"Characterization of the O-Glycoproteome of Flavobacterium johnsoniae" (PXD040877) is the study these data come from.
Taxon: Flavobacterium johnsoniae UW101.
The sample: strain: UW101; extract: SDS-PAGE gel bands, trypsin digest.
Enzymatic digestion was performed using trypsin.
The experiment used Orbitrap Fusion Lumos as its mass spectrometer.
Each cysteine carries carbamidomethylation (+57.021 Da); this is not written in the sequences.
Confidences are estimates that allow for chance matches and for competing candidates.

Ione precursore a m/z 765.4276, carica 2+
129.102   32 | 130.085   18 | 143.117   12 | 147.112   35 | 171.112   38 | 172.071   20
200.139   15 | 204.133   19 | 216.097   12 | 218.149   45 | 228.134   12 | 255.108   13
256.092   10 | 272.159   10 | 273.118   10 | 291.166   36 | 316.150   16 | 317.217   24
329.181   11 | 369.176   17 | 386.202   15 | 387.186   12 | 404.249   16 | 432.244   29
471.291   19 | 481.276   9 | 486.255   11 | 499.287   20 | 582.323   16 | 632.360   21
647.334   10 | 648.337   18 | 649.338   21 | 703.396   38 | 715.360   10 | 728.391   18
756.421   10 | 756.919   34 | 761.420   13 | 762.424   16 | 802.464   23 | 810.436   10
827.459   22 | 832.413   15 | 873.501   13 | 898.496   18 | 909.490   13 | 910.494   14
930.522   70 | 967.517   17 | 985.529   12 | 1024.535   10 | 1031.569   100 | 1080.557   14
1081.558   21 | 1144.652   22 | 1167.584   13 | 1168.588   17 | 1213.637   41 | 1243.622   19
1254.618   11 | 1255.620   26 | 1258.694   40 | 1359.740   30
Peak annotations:
mz,ion
147.112,y1
218.149,y2
317.217,y3
432.244,y4
632.360,y6
703.396,y7
802.464,y8
873.501,y9
930.522,y10
1031.569,y11
1144.652,y12
1258.694,y13
1359.740,y14
171.112,b1
272.159,b2
386.202,b3
499.287,b4
728.391,b7
827.459,b8
898.496,b9
985.529,b10
1213.637,b12
129.102,y1-H2O
130.085,y1-NH3
200.139,y2-H2O
369.176,b3-NH3
481.276,b4-H2O
582.323,b5-H2O
810.436,b8-NH3
967.517,b10-H2O
143.117,a1
471.291,a4
756.421,precursor-H2O²⁺
756.919,precursor-NH3²⁺
216.097,int TN
228.134,int NL
316.150,int SID
329.181,int TNL
387.186,int ASID
Potential peptides:
- (+42.01)-KTNLTGAVASIDVAK (0.90)
Chemical formula: C66H116N18O23; Theoretical neutral mass: 1528.8461 Da; Intensity explained: 71%; Backbone bonds with an ion: 14 of 14; From protein: SusC-like TonB-dependent receptor (Fjoh_4814, A5FAF5); Location: 113-127; Organism: Flavobacterium johnsoniae; Residues whose order the peaks leave open: none